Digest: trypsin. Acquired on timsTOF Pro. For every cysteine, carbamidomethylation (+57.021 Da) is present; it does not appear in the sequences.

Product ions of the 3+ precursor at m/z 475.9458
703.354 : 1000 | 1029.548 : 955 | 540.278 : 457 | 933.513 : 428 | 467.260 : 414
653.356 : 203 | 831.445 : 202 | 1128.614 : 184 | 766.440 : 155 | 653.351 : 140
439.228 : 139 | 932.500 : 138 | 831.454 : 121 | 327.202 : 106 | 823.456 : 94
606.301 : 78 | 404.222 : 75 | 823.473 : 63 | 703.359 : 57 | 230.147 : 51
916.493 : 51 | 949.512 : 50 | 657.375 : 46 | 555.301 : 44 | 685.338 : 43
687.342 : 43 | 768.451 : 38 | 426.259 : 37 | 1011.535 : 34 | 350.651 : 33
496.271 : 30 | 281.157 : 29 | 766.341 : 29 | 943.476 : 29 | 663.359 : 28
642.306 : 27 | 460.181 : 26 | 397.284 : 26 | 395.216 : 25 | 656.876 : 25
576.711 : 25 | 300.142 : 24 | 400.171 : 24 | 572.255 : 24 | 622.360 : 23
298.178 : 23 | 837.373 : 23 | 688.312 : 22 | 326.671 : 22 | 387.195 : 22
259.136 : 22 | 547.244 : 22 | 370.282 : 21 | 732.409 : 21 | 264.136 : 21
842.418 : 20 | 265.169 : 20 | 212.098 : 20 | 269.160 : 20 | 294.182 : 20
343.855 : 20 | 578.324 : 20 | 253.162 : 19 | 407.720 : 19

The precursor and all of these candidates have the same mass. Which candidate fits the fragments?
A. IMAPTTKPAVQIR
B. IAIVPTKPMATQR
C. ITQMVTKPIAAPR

B, namely IAIVPTKPMATQR. In terms of matched b and y ions, the counts are 1 for A, 9 for B and 1 for C.

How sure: high
Assigned peaks:
230.147 → internal TK
298.178 → internal VPT
327.202 → internal PTK
387.195 → y3-NH3
397.284 → b4
404.222 → y3
407.720 → y7-NH3 2+
606.301 → y5
656.876 → y12 2+
685.338 → y6-H2O
703.354 → y6
831.454 → y7
932.500 → y8
1011.535 → y9-H2O
1029.548 → y9
1128.614 → y10